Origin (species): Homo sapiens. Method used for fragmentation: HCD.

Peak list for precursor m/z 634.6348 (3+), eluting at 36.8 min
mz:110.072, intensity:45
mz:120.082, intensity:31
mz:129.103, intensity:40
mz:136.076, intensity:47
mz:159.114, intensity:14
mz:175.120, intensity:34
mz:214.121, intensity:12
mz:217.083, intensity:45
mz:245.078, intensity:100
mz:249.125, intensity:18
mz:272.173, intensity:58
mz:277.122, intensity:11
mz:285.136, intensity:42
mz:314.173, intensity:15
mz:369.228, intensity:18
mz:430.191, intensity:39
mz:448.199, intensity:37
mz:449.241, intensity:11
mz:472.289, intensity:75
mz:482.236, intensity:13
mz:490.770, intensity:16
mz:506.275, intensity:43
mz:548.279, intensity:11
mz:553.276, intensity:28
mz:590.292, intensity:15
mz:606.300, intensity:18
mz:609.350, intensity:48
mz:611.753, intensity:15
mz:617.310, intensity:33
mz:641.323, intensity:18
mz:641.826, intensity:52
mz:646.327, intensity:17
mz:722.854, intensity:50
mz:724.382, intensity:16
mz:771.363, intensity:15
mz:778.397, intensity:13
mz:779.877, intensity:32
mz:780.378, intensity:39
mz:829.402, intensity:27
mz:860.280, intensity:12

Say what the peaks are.
| m/z | ion |
|---|---|
| 175.120 | y1 +R |
| 472.289 | y4 +PIS |
| 609.350 | y5 +H |
| 724.382 | y6 +D |
| 490.770 | y8^2 +KQ |
| 548.279 | y9^2 +D |
| 641.323 | y10^2 +W |
| 722.854 | y11^2 +Y |
| 779.877 | y12^2 +N |
| 829.402 | y13^2 +V |
| 553.276 | y13^3 |
| 245.078 | b2 +DE |
| 771.363 | y12-NH3^2 |
| 217.083 | a2 |
| 214.121 | internal VN |
| 110.072 | immonium H |
| 136.076 | immonium Y |
| 780.378 | y12^2+i |

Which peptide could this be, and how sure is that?
DEVNYWDKQDHPISR
Conf.: 99%